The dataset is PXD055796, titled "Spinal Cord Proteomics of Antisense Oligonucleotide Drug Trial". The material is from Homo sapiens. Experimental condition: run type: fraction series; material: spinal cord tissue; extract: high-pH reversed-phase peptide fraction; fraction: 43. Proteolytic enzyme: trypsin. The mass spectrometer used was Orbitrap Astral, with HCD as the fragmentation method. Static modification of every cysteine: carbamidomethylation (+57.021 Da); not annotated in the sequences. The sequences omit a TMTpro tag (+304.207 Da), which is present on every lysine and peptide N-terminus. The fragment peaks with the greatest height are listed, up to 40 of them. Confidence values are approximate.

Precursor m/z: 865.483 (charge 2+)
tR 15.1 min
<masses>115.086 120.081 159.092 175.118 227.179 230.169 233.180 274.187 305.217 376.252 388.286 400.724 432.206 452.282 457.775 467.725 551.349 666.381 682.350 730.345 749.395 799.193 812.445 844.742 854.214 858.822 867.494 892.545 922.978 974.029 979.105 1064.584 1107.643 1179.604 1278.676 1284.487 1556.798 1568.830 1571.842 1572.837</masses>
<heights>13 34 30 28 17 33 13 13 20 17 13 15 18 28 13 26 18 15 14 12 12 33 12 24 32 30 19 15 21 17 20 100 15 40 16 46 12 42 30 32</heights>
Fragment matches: 175.118 is y(1); 274.187 is y(2); 1064.584 is y(8); 1179.604 is y(9); 1278.676 is y(10); 452.282 is b(1); 551.349 is b(2); 666.381 is b(3); 892.545 is b(5); 1107.643 is b(7); 120.081 is imm. F; 159.092 is imm. W
Hits:
#1 FVDILTNWYVR, 99%
Formula: C77[13C]7H125N17[15N]2O20 | Backbone bonds with an ion: 7 of 10 | Taxon: Homo sapiens | Precursor neutral mass: 1728.951 Da | Residues whose order the peaks leave open: T6-N7, W8-Y9